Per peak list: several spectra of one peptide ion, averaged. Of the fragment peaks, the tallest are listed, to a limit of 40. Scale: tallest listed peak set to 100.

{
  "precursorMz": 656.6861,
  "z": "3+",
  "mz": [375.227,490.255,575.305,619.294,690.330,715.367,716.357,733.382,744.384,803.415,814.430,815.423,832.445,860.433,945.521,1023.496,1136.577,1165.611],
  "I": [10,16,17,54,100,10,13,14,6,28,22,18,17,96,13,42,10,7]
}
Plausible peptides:
* AIYNLGTVLYGLAEDTVR, probability 99%
Mods: none
Share of listed intensity explained: 99%
Backbone bonds with an ion: 10 of 17
Assignments: 690.33 is y6, 860.43 is y8, 619.29 is y5, 1023.50 is y9, 803.42 is y7, 814.43 is b8-H2O, 815.42 is b8-NH3, 832.45 is b8, 575.31 is b5, 490.26 is y4, 733.38 is b7, 945.52 is b9, 716.36 is b7-NH3, 715.37 is b7-H2O, 1136.58 is y10, 375.23 is y3, 1165.61 is b11

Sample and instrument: Organism(s): Zea mays. Fragmentation was carried out by CID.